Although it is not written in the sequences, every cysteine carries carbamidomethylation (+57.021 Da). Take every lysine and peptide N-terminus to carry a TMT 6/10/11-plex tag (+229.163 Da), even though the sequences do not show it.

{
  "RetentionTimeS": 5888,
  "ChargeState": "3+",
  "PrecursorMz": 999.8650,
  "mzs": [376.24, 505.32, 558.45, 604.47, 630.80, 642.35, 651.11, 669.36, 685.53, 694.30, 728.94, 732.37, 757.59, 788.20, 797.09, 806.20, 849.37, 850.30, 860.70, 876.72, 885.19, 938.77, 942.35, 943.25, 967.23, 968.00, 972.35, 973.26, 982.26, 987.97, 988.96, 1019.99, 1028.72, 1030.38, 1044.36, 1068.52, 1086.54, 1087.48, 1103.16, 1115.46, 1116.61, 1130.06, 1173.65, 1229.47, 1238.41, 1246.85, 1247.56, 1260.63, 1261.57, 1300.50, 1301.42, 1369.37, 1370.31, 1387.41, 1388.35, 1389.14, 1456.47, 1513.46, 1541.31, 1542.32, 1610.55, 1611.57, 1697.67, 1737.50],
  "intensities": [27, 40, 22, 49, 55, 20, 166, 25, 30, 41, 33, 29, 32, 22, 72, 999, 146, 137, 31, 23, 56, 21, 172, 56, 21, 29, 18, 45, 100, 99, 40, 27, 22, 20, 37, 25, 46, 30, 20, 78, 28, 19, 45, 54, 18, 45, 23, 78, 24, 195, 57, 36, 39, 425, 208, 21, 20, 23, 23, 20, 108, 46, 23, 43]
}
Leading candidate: IIADDSEAANASPGPVSSGSPLQVEK
Confidence: very high, 99%
Modified residues: only the fixed ones | Chemical formula: C123[13C]8H215N31[15N]2O46 | Calculated mass: 2996.5708 Da | Intensity explained: 73% | Bonds covered: 15 of 25 | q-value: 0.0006 | Observed mass: 2996.573 Da | Order not fixed by the main ion series: I1-D4, D5-E7, P13-G14, P15-V16, G19-S20, P21-L22, Q23-V24
Fragment ions: 806.20 -> y14^2+, 1387.41 -> b12, 1388.35 -> b12 13C, 1300.50 -> b11, 942.35 -> y6, 651.11 -> b11^2+, 849.37 -> y15^2+, 1610.55 -> y14, 1115.46 -> b9, 1260.63 -> y10, 1301.42 -> b11 13C, 943.25 -> y6 13C, 885.19 -> y16^2+, 630.80 -> y10^2+, 1229.47 -> b10, 1611.57 -> y14 13C, 1086.54 -> y8, 973.26 -> b7, 1173.65 -> y9, 505.32 -> y2, 1044.36 -> b8, 728.94 -> y12^2+, 1087.48 -> y8 13C, 732.37 -> y4, 1116.61 -> b9 13C, 376.24 -> y1, 1261.57 -> y10 13C, 1697.67 -> y15, 642.35 -> b4

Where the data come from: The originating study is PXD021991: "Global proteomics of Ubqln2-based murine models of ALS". Species in the dataset: Homo sapiens and Mus musculus. Sample details: material: hippocampus; tmt channels: Ubqln2 knockout and wild type littermates mixed; method: TMT10-plex SPS-MS3, Orbitrap Fusion; fraction: 2. Protease for the digest: trypsin. Fragmentation was carried out by CID. MS2 resolution: low (0.5 m/z tolerance).